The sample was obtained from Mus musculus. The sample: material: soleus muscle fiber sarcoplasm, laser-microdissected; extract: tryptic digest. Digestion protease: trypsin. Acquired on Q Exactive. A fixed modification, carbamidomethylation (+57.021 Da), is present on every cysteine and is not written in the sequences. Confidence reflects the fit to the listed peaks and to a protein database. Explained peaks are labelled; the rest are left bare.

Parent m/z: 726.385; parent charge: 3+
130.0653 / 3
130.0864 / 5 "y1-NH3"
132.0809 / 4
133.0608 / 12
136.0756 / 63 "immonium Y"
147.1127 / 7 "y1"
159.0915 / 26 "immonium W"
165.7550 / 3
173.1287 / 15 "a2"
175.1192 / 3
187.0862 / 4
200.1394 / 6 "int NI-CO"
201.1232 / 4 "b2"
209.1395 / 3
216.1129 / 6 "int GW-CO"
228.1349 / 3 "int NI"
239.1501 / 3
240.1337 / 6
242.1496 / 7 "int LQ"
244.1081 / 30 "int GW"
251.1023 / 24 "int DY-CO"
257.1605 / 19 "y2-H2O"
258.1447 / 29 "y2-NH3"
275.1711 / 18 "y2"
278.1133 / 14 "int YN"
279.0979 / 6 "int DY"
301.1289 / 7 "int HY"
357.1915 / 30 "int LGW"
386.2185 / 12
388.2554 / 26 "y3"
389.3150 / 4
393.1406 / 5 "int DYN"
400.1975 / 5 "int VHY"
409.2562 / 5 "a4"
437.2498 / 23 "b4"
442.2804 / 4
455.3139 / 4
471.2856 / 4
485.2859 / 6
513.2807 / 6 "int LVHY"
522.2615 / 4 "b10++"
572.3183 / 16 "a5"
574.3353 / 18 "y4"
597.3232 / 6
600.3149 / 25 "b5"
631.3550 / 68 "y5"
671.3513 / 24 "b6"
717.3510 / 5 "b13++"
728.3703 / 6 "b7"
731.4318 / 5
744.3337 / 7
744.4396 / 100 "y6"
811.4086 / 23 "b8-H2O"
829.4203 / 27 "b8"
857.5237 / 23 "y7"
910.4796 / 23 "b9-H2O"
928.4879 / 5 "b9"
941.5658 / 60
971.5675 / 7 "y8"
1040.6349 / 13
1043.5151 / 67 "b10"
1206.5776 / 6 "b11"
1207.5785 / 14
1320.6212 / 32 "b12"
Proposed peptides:
  SLVHYAGTVDYNILGWLQK	99%
Calculated mass: 2176.1317 Da; Intensity explained: 83%; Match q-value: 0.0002; Residues whose order the peaks leave open: S1-L2, V3-H4